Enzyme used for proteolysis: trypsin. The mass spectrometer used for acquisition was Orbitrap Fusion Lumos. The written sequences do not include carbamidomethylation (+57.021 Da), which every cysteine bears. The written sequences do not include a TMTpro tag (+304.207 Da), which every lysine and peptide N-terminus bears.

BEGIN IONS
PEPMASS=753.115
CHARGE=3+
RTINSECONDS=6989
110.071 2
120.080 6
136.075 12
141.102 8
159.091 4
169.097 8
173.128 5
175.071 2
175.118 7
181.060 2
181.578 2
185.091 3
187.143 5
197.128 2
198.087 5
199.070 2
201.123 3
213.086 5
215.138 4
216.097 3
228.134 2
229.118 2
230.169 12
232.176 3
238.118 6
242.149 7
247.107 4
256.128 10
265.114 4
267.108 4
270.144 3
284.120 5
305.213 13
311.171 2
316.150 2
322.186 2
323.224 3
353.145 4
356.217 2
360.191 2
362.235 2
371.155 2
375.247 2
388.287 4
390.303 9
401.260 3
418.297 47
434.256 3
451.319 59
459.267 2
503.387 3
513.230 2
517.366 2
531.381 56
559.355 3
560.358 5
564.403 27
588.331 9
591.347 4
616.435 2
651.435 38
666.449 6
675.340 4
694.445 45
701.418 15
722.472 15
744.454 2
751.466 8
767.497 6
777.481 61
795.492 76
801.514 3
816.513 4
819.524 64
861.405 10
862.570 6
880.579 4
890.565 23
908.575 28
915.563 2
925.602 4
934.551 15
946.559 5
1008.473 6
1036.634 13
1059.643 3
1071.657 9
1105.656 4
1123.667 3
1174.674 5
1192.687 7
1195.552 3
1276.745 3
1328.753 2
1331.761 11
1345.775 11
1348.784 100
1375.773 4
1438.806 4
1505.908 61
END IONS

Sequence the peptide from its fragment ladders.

Precursor m/z 753.115 at 3+ works out to 2256.323 Da neutral mass.

y fragments, read from the C-terminus, starting with one water and one proton (19.018):
y1 451.319: +432.301 = K(+304.21)
y2 564.403: +113.084 = L/I
y3 651.435: +87.032 = S
y4 722.472: +71.037 = A
y5 819.524: +97.052 = P
y6 934.551: +115.027 = D
Mass difference, last y ion to MH+: 1322.78 = a stretch that the mass alone does not identify

b series (read from the N-terminus; start 1.007, a proton):
b1 418.297: +417.290 = L/I with the terminal +304.21
b2 531.381: +113.084 = L/I
b3 694.445: +163.064 = Y
b4 795.492: +101.047 = T
b5 908.575: +113.083 = L/I
b6 1036.634: +128.059 = Q
b7 1123.667: +87.033 = S
b ion 1438.806: +315.139 = perhaps E + W (order unknown)

Across the two ladders, b 1123.667 to the complement of y 934.551: 200.12 = perhaps L/I + S, or T + V (order unknown)

These steps get as far as LLYTLQS[200.12]DPASLK, leaving the gaps open. L is written for L/I.

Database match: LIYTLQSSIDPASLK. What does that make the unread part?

200.12 = SI (calculated 200.116)
Total: 2256.323 Da calculated, 2256.323 Da from the precursor.

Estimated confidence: 99%
Interpreted peaks: 451.32 -> y1, 564.40 -> y2, 651.44 -> y3, 722.47 -> y4, 819.52 -> y5, 934.55 -> y6, 418.30 -> b1, 531.38 -> b2, 694.45 -> b3, 795.49 -> b4, 908.58 -> b5, 1036.63 -> b6, 1123.67 -> b7, 1438.81 -> b10, 801.51 -> y5-H2O, 401.26 -> y5-H2O^2, 459.27 -> y6-NH3^2, 777.48 -> b4-H2O, 890.57 -> b5-H2O, 1105.66 -> b7-H2O, 1192.69 -> b8-H2O, 390.30 -> a1, 503.39 -> a2, 666.45 -> a3, 767.50 -> a4, 880.58 -> a5, 141.10 -> internal PA-CO, 169.10 -> internal PA, 173.13 -> internal SI-CO, 175.07 -> internal SS, 185.09 -> internal DP-CO, 187.14 -> internal TL-CO, 197.13 -> internal TL-H2O, 198.09 -> internal QS-H2O, 201.12 -> internal SI, 213.09 -> internal DP, 215.14 -> internal TL, 216.10 -> internal QS, 229.12 -> internal ID, 238.12 -> internal PAS-H2O, 242.15 -> internal LQ, 256.13 -> internal PAS, 316.15 -> internal SID, 371.16 -> internal DPAS, 136.08 -> immonium Y, 305.21 -> cleaved tag
Probably co-isolated: GPELLTM(+15.99)WFGESEANVR (3+, m/z 752.71): 175.12 -> y1, 588.33 -> b3, 675.34 -> y6, 701.42 -> b4, 861.41 -> y8, 1008.47 -> y9